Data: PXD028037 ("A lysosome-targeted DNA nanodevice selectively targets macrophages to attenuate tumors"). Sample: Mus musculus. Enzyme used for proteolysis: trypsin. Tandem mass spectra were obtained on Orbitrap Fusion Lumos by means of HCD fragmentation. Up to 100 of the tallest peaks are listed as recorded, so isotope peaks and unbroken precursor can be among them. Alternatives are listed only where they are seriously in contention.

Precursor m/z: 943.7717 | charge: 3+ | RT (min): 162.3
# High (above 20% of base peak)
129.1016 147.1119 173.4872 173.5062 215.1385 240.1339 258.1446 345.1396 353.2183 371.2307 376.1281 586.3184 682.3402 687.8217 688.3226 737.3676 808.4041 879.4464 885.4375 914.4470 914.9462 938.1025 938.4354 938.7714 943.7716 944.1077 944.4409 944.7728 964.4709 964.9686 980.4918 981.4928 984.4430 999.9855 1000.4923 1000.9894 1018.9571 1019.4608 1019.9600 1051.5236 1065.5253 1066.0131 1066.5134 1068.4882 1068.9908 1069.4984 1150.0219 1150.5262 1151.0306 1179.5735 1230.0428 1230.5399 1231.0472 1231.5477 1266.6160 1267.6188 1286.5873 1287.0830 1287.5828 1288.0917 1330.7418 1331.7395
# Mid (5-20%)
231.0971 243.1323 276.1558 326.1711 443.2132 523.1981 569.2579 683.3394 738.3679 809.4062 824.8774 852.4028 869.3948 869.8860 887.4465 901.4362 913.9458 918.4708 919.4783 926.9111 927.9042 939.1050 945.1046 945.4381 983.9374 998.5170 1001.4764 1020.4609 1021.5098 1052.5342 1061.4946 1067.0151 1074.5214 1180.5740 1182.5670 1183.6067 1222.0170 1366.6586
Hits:
1. EKLC[+57.0215]YVALDFEQEMATAASSSSLEK and a sodium ion in place of a proton (+21.982 Da), position not fixed by the fragments, fairly confident, 90%
Precursor neutral mass: 2828.293 Da
Identified fragments: y(1)-H2O = 129.1016; y(1) = 147.1119; b(2)-H2O = 240.1339; b(2) = 258.1446; y(2) = 276.1558; b(3)-H2O = 353.2183; b(3) = 371.2307; y(7) = 737.3676; y(7) isotope = 738.3679; y(8) = 808.4041; y(8) isotope = 809.4062; y(16)²⁺ = 869.3948; y(9) = 879.4464; y(17)²⁺ = 926.9111; prec-NH3³⁺ = 938.1025; prec-NH3³⁺ isotope = 938.4354; prec-NH3³⁺ 2nd isotope = 938.7714; prec-NH3³⁺ 3rd isotope = 939.1050; prec³⁺ = 943.7716; prec³⁺ isotope = 944.1077; y(10) = 980.4918; y(10) isotope = 981.4928; y(19)²⁺ = 1018.9571; y(19)²⁺ isotope = 1019.4608; y(19)²⁺ 2nd isotope = 1019.9600; y(19)²⁺ 3rd isotope = 1020.4609; y(11) = 1051.5236; y(11) isotope = 1052.5342; y(20)²⁺ = 1068.4882; y(20)²⁺ isotope = 1068.9908; y(20)²⁺ 2nd isotope = 1069.4984; b(9)-H2O = 1074.5214; y(21)²⁺ = 1150.0219; y(21)²⁺ isotope = 1150.5262; y(21)²⁺ 2nd isotope = 1151.0306; y(12) = 1182.5670; y(22)²⁺ = 1230.0428; y(22)²⁺ isotope = 1230.5399; y(22)²⁺ 2nd isotope = 1231.0472; y(22)²⁺ 3rd isotope = 1231.5477; y(23)²⁺ = 1286.5873; y(23)²⁺ isotope = 1287.0830; y(23)²⁺ 2nd isotope = 1287.5828; y(23)²⁺ 3rd isotope = 1288.0917